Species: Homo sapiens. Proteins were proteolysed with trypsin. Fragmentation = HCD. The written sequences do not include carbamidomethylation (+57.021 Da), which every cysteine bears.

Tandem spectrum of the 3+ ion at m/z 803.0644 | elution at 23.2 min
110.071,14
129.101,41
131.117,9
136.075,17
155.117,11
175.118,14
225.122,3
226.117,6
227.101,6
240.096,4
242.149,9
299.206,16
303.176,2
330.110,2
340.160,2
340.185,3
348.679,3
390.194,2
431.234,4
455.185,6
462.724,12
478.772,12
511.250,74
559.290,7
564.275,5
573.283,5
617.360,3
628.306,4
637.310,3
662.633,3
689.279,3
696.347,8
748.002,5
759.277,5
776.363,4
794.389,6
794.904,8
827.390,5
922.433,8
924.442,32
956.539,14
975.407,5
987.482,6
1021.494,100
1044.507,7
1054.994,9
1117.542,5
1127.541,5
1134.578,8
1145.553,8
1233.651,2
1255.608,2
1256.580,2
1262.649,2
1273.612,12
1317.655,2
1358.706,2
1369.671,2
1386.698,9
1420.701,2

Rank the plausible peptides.
1) KVAPQNDSFGTQLPPMHQQQR (confidence 99%)

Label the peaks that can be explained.
- H immonium, 110.071
- y1, 175.118
- internal PQ, 226.117
- internal QL, 242.149
- b3, 299.206
- y2, 303.176
- internal PQN, 340.160
- y5++, 348.679
- y3, 431.234
- internal PQND, 455.185
- y7++, 462.724
- y8++, 511.250
- y4, 559.290
- b11-H2O++, 564.275
- b11++, 573.283
- b12-H2O++, 628.306
- b12++, 637.310
- y5, 696.347
- y6, 827.390
- y7, 924.442
- b9, 987.482
- y8, 1021.494
- b10, 1044.507
- y18++, 1054.994
- y9-NH3, 1117.542
- b11-H2O, 1127.541
- y9, 1134.578
- b11, 1145.553
- b12-H2O, 1255.608
- b12-NH3, 1256.580
- b12, 1273.612
- a13, 1358.706
- b13-NH3, 1369.671
- b13, 1386.698
- y12, 1420.701

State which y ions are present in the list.
y1, y2, y3, y4, y5, y6, y7, y8, y9, y12 and y18.

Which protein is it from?
Isoform 2 of Far upstream element-binding protein 1 (FUBP1, Q96AE4-2), residues 77 to 97.

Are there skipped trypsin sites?
Missed sites: 1, after K1.

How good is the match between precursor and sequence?
Theory gives m/z 803.0694; the error is then -6.2 ppm.